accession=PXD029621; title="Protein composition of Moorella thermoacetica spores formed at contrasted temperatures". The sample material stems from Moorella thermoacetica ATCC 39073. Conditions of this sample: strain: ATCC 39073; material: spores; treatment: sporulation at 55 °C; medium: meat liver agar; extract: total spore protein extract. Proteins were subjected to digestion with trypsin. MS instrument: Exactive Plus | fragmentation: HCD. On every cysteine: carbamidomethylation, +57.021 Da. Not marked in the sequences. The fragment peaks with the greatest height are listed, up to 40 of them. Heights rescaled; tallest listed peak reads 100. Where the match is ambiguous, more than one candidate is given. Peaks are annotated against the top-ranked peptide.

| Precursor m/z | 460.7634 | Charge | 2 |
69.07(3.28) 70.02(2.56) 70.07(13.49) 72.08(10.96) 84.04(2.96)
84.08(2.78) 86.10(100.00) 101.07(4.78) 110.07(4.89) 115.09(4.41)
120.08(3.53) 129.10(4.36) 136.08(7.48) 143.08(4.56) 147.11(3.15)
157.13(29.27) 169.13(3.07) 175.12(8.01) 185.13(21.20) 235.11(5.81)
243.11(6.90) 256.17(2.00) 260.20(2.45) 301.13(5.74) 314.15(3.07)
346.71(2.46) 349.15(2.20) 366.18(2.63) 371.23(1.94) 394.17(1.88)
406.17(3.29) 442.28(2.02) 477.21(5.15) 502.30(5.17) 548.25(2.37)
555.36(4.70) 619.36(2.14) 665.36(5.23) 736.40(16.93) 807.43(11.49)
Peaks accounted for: 84.04 immonium Q-NH3, 84.08 immonium K-NH3, 86.10 immonium L/I, 101.07 immonium Q, 115.09 internal AA-CO, 129.10 y1-H2O, 136.08 immonium Y, 143.08 internal AA, 147.11 y1, 157.13 a2, 185.13 b2, 235.11 internal AY, 243.11 internal NQ, 256.17 b3, 260.20 y2, 349.15 internal AYN, 371.23 y3-NH3, 406.17 internal YNQ, 477.21 internal AYNQ, 502.30 y4, 665.36 y5, 736.40 y6, 807.43 y7
Candidate: IAAYNQIK
Assignment confidence: secure, 99%
Close rivals: none
PTMs: none; Precursor error: -0.5 ppm; Neutral mass: 919.512 Da; Order taken from the database: N5-Q6